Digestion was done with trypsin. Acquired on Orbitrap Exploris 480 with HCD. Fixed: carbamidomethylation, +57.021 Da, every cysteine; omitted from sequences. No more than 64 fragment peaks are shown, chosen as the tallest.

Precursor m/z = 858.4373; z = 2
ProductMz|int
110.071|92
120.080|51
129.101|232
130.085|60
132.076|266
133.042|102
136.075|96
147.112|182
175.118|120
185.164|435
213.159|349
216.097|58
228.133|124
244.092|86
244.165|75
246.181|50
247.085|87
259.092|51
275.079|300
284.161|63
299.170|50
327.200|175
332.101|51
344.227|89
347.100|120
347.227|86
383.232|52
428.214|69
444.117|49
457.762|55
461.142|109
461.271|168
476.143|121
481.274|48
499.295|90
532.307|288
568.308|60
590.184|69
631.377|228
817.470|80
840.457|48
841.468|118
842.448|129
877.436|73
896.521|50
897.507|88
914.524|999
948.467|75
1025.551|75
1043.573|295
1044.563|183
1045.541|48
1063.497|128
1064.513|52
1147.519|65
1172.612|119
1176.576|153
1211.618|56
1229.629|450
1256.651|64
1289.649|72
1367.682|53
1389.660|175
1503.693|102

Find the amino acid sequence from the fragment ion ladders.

The precursor m/z of 858.4373 at charge 2+ translates to a neutral mass of 1714.860 Da.

y series, C-terminal end first, starting from the mass of water plus a proton (19.018):
y1 147.112: +128.094 = K
y2 246.181: +99.069 = V
y3 347.227: +101.046 = T
y4 461.271: +114.044 = N
y5 532.307: +71.036 = A
y6 631.377: +99.070 = V
y ion 817.470: +186.093 = a gap (could be W, or S + V, in either order)
y ion 914.524: +97.054 = P
y ion 1043.573: +129.049 = E
y ion 1172.612: +129.039 = E
y ion 1229.629: +57.017 = G
y ion 1389.660: +160.031 = C(+57.02)
y ion 1503.693: +114.033 = N
Between the last y ion and the whole peptide (MH+): 212.17 = an unread stretch

b series, read from the N-terminus, starting from a proton (1.007):
b2 213.159: +212.152 = a gap (could be L/I + V, in either order)
b3 327.200: +114.041 = N

What the steps support is {212.152}NCGEEP{186.093}VANTVK; they leave the rest open.

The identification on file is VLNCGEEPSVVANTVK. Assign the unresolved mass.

The gap of 212.152 is VL, calculated 212.152.
The gap of 186.093 is SV, calculated 186.100.
Calculated mass 1714.856 Da; observed 1714.860 Da.

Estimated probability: 99%
Matched peaks:
| m/z | ion |
|---|---|
| 129.101 | y1-H2O |
| 130.085 | y1-NH3 |
| 133.042 | Imm-C(cam) |
| 147.112 | y1 |
| 185.164 | a2 |
| 213.159 | b2 |
| 216.097 | internal-NT |
| 228.133 | internal-LN |
| 246.181 | y2 |
| 247.085 | internal-NC-CO |
| 259.092 | internal-EE |
| 275.079 | internal-NC |
| 284.161 | internal-PSV |
| 327.200 | b3 |
| 332.101 | internal-NCG |
| 347.100 | internal-CGE |
| 347.227 | y3 |
| 457.762 | y9++ |
| 461.142 | internal-NCGE |
| 461.271 | y4 |
| 476.143 | internal-CGEE |
| 532.307 | y5 |
| 568.308 | internal-PSVVAN |
| 631.377 | y6 |
| 817.470 | y8 |
| 896.521 | y9-H2O |
| 897.507 | y9-NH3 |
| 914.524 | y9 |
| 1025.551 | y10-H2O |
| 1043.573 | y10 |
| 1172.612 | y11 |
| 1211.618 | y12-H2O |
| 1229.629 | y12 |
| 1389.660 | y13 |
| 1503.693 | y14 |